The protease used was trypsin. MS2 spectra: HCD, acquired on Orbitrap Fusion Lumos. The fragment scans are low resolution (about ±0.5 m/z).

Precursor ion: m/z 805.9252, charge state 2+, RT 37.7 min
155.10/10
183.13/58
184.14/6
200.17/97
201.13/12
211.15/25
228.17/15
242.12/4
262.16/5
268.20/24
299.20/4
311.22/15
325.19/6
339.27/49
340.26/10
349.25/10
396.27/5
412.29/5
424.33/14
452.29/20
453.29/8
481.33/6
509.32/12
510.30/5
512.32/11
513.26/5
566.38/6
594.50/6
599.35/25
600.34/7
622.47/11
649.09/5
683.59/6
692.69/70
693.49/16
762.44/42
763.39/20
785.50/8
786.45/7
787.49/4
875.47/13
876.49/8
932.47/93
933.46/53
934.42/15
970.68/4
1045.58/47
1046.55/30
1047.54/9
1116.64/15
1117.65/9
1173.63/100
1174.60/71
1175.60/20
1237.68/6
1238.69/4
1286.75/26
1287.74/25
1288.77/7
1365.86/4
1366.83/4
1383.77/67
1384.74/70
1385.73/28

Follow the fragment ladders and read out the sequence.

The precursor ion at m/z 805.9252 carries charge 2+, so its neutral mass is 1609.836 Da.

y ions: C-terminus first, starting mass water plus a proton (19.018):
y2 262.16: +243.14 = a gap consistent with D + K/Q, or E + N, or G + W, or R + S
y3 349.25: +87.09 = S
y4 512.32: +163.07 = Y
y5 599.35: +87.03 = S
y6 762.44: +163.09 = Y
y7 875.47: +113.03 = L/I
y8 932.47: +57.00 = G
y9 1045.58: +113.11 = L/I
y10 1116.64: +71.06 = A
y11 1173.63: +56.99 = G
y12 1286.75: +113.12 = L/I
y13 1383.77: +97.02 = P
From: last y ion; to: whole peptide (MH+); difference: 227.07 = a gap consistent with A + R, or K/Q + V, or L/I + N

Start at 1.007 (a proton) and follow the b series from the N-terminus:
b2 228.17: +227.16 = a gap consistent with A + R, or K/Q + V, or L/I + N
b3 325.19: +97.02 = P
b ion 566.38: +241.19 = a gap consistent with K/Q + L/I

Sequence with mass gaps: [227.16 Da]PLGALGLYSYS[243.14 Da]. Mass does not tell L from I, so L stands for either.

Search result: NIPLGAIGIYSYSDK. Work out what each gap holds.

- NI: calculated 227.127, observed 227.16
- DK: calculated 243.122, observed 243.14
Calculated mass 1609.835 Da; observed 1609.836 Da.

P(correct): 0.99
Marked peaks:
- y11, 1173.63
- a2, 200.17
- y8, 932.47
- y11 M+1, 1174.60
- y13 M+1, 1384.74
- y13 2+, 692.69
- y13, 1383.77
- y8 M+1, 933.46
- y9, 1045.58
- y6, 762.44
- y9 M+1, 1046.55
- y12, 1286.75
- y12 M+1, 1287.74
- b2-NH3, 211.15
- y5, 599.35
- y6 M+1, 763.39
- b2, 228.17
- y10, 1116.64
- y7, 875.47
- y4, 512.32
- y3, 349.25
- y10 M+1, 1117.65
- y7 M+1, 876.49
- y5 M+1, 600.34
- b3, 325.19
- y13-H2O 2+, 683.59
- b6, 566.38
- y4 M+1, 513.26
- y2, 262.16
- y13-H2O, 1365.86